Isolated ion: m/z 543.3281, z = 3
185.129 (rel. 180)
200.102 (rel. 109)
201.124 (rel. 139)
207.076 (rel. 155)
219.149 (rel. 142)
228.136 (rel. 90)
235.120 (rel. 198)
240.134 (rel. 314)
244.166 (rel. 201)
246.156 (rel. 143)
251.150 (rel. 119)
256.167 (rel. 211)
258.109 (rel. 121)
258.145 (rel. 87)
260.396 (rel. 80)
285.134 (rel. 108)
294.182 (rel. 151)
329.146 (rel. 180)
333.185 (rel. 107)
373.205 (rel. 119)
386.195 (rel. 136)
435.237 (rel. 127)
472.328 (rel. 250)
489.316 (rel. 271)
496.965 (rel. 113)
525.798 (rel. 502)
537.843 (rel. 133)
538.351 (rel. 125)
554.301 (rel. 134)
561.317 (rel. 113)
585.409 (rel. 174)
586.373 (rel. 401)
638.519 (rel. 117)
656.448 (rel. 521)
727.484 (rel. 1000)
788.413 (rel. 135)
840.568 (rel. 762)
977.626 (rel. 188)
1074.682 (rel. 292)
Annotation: {"int. LA": 185.129, "b2": 200.102, "int. PH": 235.120, "int. EK-H2O": 240.134, "y2": 246.156, "int. HL": 251.150, "int. LAA": 256.167, "int. EK": 258.145, "b3": 329.146, "b7-NH3++": 386.195, "y4": 472.328, "y9++": 489.316, "y10++": 537.843, "b5": 554.301, "y5": 585.409, "y11++": 586.373, "y6": 656.448, "y7": 727.484, "b7": 788.413, "y8": 840.568, "y9": 977.626, "y10": 1074.682}
Rank 1: [Carbamyl]-GVEKPPHLAALILAR
Match confidence: 0.90
Mods: carbamylation on the N-terminus; Molecular formula: C74H126N22O19; Calculated monoisotopic mass: 1626.9570 Da; Precursor error: +3.4 ppm; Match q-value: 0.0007; Protein: N-acylneuraminate cytidylyltransferase (CMAS, Q8NFW8); Residues: 38-52; Organism: Homo sapiens; Order not fixed by the main ion series: G1-V2, A14-R15

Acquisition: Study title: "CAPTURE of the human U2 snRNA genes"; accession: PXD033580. Organism: Homo sapiens. Recorded for this sample: strain: HEK293 stably expressing dCas9BAP and BirA; material: crosslinked chromatin; treatment: no guide (dCas9 alone); extract: streptavidin pull-down of biotinylated dCas9 (CAPTURE). The enzyme used for digestion was trypsin. Mass spectrometer: Q Exactive. Fragmentation method: HCD.